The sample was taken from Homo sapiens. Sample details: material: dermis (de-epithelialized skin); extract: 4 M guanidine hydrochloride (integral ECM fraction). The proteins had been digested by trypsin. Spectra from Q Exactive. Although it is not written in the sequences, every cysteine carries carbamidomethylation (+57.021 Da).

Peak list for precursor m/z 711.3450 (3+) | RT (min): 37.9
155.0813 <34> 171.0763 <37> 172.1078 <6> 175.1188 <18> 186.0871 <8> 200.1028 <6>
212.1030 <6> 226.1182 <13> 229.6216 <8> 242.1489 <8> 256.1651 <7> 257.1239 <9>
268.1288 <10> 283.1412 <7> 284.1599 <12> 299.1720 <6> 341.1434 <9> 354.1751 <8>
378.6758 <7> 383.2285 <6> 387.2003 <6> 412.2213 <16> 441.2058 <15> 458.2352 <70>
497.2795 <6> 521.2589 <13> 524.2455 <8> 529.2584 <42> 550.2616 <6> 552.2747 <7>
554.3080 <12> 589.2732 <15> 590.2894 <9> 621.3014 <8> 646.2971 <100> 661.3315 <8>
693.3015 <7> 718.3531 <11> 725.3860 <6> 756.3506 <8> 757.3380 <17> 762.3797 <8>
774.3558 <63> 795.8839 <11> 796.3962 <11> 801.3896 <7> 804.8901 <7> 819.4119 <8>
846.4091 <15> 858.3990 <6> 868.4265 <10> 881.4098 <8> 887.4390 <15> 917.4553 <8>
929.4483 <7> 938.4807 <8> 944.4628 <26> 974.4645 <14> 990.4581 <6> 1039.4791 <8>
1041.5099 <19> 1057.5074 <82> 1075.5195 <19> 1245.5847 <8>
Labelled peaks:
y1: 175.1188
y4: 458.2352
y4 2+: 229.6216
y5: 589.2732
y6: 646.2971
y7: 774.3558
y8: 887.4390
y9: 944.4628
y10: 1057.5074
y10 2+: 529.2584
y17 2+: 804.8901
b3: 200.1028
b4: 257.1239
b5: 354.1751
b7: 524.2455
b8: 621.3014
b9: 718.3531
b11: 846.4091
b12: 917.4553
b13: 974.4645
b14: 1075.5195
b16: 1245.5847
y4-NH3: 441.2058
y7-H2O: 756.3506
y7-H2O 2+: 378.6758
y17-H2O 2+: 795.8839
y19-NH3 2+: 881.4098
y20-H2O 2+: 929.4483
a3: 172.1078
internal-GP: 155.0813
internal-P(ox)G: 171.0763
internal-QG: 186.0871
internal-AGP: 226.1182
internal-LQ: 242.1489
internal-GPP(ox): 268.1288
internal-P(ox)GL: 284.1599
internal-GLQ: 299.1720
internal-P(ox)GLQ: 412.2213
Assignment: GAAGPP(ox)GPPGAAGTP(ox)GLQGMPGER [70%]
Precursor neutral mass: 2131.013 Da